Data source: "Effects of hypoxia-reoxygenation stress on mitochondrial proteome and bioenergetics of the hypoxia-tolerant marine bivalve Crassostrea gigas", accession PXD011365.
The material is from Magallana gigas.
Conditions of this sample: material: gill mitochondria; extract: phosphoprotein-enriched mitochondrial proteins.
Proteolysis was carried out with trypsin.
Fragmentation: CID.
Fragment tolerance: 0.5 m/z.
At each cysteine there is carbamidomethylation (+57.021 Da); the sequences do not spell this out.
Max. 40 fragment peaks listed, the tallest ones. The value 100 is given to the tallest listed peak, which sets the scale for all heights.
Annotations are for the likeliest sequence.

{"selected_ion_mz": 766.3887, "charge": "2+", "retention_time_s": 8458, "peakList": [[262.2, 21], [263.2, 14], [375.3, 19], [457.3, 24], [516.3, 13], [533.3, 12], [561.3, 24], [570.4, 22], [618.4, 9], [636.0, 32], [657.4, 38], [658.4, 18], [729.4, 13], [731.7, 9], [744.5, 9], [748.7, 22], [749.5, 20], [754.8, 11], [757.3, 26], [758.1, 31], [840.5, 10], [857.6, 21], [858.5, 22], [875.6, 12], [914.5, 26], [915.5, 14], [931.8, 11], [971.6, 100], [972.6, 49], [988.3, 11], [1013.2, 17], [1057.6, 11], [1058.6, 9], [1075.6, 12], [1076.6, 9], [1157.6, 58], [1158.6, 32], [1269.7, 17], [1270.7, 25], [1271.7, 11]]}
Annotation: 971.6 is y10, 1157.6 is y11, 972.6 is y10 13C, 657.4 is y6, 636.0 is y12^2, 1158.6 is y11 13C, 757.3 is prec-H2O^2, 914.5 is y9, 1270.7 is y12, 561.3 is b4, 457.3 is y4, 858.5 is b8-NH3, 570.4 is y5, 262.2 is b2, 857.6 is y8 or b8-H2O, 375.3 is b3, 1269.7 is b12, 915.5 is y9 13C, 263.2 is y2, 533.3 is a4, 1075.6 is b10, 875.6 is b8, 1271.7 is y12 13C, 1057.6 is b10-H2O, 618.4 is b5, 744.5 is b7-H2O, 1076.6 is b10 13C
Proposed peptide: FNLWGGSLSIGHPF (99%)
Mods: none
Molecular formula: C74H102N18O18
Theoretical neutral mass: 1530.7619 Da
Matched intensity: 77%
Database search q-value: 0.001
Neutral mass: 1530.763 Da
Order taken from the database: F1-N2, G6-L8, G11-H12, P13-F14